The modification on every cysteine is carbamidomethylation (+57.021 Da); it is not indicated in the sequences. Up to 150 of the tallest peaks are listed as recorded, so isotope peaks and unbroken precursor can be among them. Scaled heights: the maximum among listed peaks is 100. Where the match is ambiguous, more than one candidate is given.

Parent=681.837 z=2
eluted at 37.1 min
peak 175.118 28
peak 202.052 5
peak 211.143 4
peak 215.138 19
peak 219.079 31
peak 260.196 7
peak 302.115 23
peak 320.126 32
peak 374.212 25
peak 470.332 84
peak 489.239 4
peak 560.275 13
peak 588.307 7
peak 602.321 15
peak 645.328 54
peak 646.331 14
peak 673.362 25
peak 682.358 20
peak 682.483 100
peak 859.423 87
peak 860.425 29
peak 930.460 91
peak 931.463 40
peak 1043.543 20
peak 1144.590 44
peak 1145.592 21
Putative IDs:
- AM[Oxidation]TLAGELADAQR (99%)
Calculated mass: 1361.6609 Da
Explained intensity: 63%
Order not shown by the fragments: A1-M2, G6-E7, A11-Q12
Peaks accounted for: [(175.118, "y1"), (215.138, "TL internal"), (219.079, "b2"), (302.115, "b3-18"), (320.126, "b3"), (374.212, "y3"), (489.239, "y4"), (560.275, "y5"), (673.362, "y6"), (859.423, "y8"), (860.425, "y8 iso1"), (930.460, "y9"), (931.463, "y9 iso1"), (1043.543, "y10"), (1144.590, "y11"), (1145.592, "y11 iso1")]

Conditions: The sample: organism: Homo sapiens; material: dental calculus (archaeological); extract: SP3 protein extraction, trypsin digest. The proteins were cleaved with trypsin. Spectrometer: Q Exactive.